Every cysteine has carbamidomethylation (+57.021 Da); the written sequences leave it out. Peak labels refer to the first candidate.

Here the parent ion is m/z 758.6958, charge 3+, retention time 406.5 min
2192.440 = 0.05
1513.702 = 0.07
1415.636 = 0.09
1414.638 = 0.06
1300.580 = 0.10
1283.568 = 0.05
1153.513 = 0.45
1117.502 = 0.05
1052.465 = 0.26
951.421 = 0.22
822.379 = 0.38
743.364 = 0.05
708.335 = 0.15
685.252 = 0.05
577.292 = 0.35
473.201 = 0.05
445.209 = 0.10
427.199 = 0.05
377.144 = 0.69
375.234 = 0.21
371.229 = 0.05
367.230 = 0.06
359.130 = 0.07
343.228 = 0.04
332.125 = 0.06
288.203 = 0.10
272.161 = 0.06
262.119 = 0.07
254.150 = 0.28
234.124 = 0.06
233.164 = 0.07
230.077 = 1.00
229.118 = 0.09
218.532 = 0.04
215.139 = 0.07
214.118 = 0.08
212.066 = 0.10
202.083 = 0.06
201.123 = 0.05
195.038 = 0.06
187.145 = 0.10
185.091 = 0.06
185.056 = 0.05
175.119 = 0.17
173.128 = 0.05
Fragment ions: b(2) (230.077) | b(3) (377.144) | y(10) (1153.513) | y(7) (822.379) | y(5) (577.292) | internal IGT-18 (254.150) | y(9) (1052.465) | y(8) (951.421) | y(3) (375.234) | y(1) (175.119) | y(6) (708.335) | b(2)-18 (212.066) | y(11) (1300.580) | internal TI-28 (187.145) | y(2) (288.203) | y(12) isotope (1415.636) | internal VN (214.118) | internal NF (262.119) | b(3)-18 (359.130) | internal TI (215.139) | y(13) (1513.702) | y(12) (1414.638) | internal IGT (272.161) | internal NF-28 (234.124) | a(2) (202.083) | internal SI (201.123) | b(7)-18 (743.364) | internal GTIV (371.229) | b(4)-17 (473.201) | y(11)-17 (1283.568) | internal SI-28 (173.128)
Sequence: DNFIGTIVNFTTENMSDSIR (secure, 99%)
Modifications: none | Precursor error: +0.9 ppm | Explained intensity: 87% | Bond coverage: 14 of 19 | From protein: Dynein heavy chain, cytosolic (TRIADDRAFT_24890, B3RXD8) | Position in protein: 3347-3366 | Neutral mass: 2273.066 Da

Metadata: Sample species: Trichoplax sp. H2. Recorded for this sample: material: whole animals. The proteins underwent trypsin digestion. For these measurements the instrument was Q Exactive and fragmentation was done by HCD.